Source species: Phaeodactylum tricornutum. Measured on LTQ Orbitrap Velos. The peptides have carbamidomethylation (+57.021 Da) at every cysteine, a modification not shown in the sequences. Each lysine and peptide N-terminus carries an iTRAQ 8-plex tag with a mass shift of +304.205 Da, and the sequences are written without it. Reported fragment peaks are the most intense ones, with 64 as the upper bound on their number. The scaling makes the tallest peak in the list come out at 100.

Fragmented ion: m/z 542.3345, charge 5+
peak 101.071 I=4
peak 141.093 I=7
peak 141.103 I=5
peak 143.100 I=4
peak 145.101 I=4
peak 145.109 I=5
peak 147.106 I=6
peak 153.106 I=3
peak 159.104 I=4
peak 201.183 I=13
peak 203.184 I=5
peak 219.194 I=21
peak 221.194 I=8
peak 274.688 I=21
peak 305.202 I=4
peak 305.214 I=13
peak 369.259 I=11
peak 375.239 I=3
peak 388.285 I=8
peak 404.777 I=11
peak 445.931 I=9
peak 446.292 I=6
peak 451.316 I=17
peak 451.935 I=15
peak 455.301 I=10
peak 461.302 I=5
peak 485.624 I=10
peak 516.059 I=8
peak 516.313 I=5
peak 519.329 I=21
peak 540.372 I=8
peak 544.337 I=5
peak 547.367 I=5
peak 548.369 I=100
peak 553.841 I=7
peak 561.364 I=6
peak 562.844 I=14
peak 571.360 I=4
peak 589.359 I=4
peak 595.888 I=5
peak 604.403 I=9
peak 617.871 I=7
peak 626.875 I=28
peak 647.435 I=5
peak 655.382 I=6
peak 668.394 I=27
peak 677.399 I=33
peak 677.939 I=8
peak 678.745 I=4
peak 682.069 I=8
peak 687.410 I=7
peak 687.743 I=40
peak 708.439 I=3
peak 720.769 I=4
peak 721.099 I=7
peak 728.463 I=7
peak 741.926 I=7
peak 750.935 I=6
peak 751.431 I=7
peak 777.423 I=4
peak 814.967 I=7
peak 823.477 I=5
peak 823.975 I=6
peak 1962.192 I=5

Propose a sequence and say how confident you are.
KATQSQTFQKVPK
Conf.: 0.99

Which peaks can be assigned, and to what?
y1+ = 451.316, y2+ = 548.369, y2++ = 274.688, y3+ = 647.435, y4++ = 540.372, y5++ = 604.403, y6++ = 677.939, y7++ = 728.463, b1++ = 369.259, b2++ = 404.777, b3++ = 455.301, b4++ = 519.329, b5++ = 562.844, b6++ = 626.875, b7++ = 677.399, b8++ = 750.935, b9++ = 814.967, b10+++ = 687.743, b11+++ = 720.769, y5-NH3++ = 595.888, b3-H2O++ = 446.292, b5-H2O++ = 553.841, b6-H2O++ = 617.871, b7-H2O++ = 668.394, b8-H2O++ = 741.926, int(QK) = 561.364, int(FQK) = 708.439, imm. Q = 101.071, whole tag = 305.214, b11+++ isotope = 721.099, b8++ isotope = 751.431

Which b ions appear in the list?
b1, b2, b3, b4, b5, b6, b7, b8, b9, b10 and b11.